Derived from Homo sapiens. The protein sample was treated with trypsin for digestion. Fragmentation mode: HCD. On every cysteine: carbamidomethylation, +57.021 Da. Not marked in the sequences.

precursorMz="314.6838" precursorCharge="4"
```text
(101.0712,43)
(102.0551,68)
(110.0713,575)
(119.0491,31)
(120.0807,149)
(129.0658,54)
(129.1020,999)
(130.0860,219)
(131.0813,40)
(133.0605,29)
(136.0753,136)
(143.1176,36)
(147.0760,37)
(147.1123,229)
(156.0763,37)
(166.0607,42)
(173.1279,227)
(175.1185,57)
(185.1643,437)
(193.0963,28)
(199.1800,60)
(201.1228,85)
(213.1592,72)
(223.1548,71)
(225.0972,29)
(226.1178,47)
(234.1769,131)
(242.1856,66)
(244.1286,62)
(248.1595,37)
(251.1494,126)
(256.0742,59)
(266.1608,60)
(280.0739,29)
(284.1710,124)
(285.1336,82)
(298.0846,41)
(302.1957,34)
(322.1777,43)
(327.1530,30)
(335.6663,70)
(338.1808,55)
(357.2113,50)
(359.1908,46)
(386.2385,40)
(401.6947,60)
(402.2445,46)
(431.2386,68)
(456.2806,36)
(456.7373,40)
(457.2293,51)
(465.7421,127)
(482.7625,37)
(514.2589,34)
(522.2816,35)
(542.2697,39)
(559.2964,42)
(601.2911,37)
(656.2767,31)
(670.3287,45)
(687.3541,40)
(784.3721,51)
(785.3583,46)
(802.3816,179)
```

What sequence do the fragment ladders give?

A neutral mass of 1254.706 Da follows from the precursor at m/z 314.6838 with charge 4+.

Stepping through the y ions from the C-terminus, beginning from water plus a proton (19.018):
y1 147.1123: +128.0945 = K
y2 284.1710: +137.0587 = H
y3 431.2386: +147.0676 = F
y4 559.2964: +128.0578 = Q
y5 687.3541: +128.0577 = Q
y6 802.3816: +115.0275 = tentatively D
The whole peptide (MH+) lies 453.33 above the last y ion, matching an unread stretch

What the steps support is [gap 453.33][gap 115.0275]QQFHK; they leave the rest open.

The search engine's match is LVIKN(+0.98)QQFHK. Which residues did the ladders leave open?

- LVIK: calculated 453.332, observed 453.33
- N(+0.98): calculated 115.027, observed 115.0275
Whole peptide: calculated 1254.708 Da, measured 1254.706.

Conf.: good
Other candidates: LVIKNQ(+0.98)QFHK (speculative)
Peak annotations under the best match:
147.1123 → y1
284.1710 → y2
431.2386 → y3
559.2964 → y4
687.3541 → y5
802.3816 → y6
401.6947 → y6^2+
465.7421 → y7^2+
522.2816 → y8^2+
213.1592 → b2
129.1020 → y1-H2O
130.0860 → y1-NH3
266.1608 → y2-H2O
542.2697 → y4-NH3
670.3287 → y5-NH3
335.6663 → y5-NH3^2+
785.3583 → y6-NH3
457.2293 → y7-NH3^2+
185.1643 → a2
242.1856 → internal-IK
244.1286 → internal-KN(+0.98)
285.1336 → internal-FH
357.2113 → internal-IKN(+0.98)
456.2806 → internal-VIKN(+0.98)
101.0712 → immonium Q
110.0713 → immonium H
120.0807 → immonium F